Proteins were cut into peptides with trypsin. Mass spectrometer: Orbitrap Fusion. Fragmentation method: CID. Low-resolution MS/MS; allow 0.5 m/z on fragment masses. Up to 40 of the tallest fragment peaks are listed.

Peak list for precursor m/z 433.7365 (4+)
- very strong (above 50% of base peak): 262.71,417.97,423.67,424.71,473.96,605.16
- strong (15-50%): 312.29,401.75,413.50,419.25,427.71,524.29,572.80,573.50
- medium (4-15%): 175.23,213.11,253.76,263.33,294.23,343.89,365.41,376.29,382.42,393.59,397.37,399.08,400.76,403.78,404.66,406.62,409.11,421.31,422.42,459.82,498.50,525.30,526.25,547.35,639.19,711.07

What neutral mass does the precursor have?
Multiplying (m/z − 1.00728) by 4 gives a neutral mass of 1730.917 Da.

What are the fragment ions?
605.16,b6(2+)
473.96,b4(2+)
262.71,y4(2+) or y6(3+)
524.29,y4
312.29,y2
573.50,y9(2+)
711.07,b8(2+)
294.23,b1(2+) or y2-H2O
409.11,y3-H2O
547.35,b5(2+)
525.30,y4 M+1
639.19,y5
393.59,y6(2+)
175.23,y1

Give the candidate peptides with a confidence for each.
[+229.1629]-K[+229.1629]PYVM[+15.9949]DPDHR, firm, 99%

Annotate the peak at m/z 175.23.
The ion y1 accounts for m/z 175.23: the last residue (R), charge 1+.

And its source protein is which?
AP-3 complex subunit beta-2 (AP3B2, Q13367), residues 294 to 303.

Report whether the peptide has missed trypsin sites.
None present.

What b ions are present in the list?
b4, b5, b6 and b8.